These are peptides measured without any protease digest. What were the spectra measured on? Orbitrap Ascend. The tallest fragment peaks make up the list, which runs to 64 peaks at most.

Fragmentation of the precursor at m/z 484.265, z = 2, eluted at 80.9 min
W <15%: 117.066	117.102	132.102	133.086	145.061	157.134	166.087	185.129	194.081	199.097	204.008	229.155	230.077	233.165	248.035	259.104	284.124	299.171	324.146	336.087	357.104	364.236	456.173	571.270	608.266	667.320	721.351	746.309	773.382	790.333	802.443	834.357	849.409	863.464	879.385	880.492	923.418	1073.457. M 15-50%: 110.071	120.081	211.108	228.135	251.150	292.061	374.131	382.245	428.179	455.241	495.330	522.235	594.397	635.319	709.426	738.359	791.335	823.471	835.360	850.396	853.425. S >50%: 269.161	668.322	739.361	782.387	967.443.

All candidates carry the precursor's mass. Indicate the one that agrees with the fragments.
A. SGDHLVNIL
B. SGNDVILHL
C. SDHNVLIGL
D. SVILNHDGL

Option B. The number of matched b and y ions is 4 for A, 11 for B, 2 for C and 2 for D.

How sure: 99%
Peak annotations: y2 (269.16) | y4 (495.33) | y3 (382.25) | y5 (594.40) | y6 (709.43) | y2-18 (251.15) | imm. H (110.07) | b4 (374.13) | y7 (823.47) | y3-18 (364.24) | b2 (145.06) | y8-17 (863.46) | y1 (132.10) | b5-17 (456.17) | a2 (117.07) | y8 (880.49) | b4-17 (357.10) | b3 (259.10)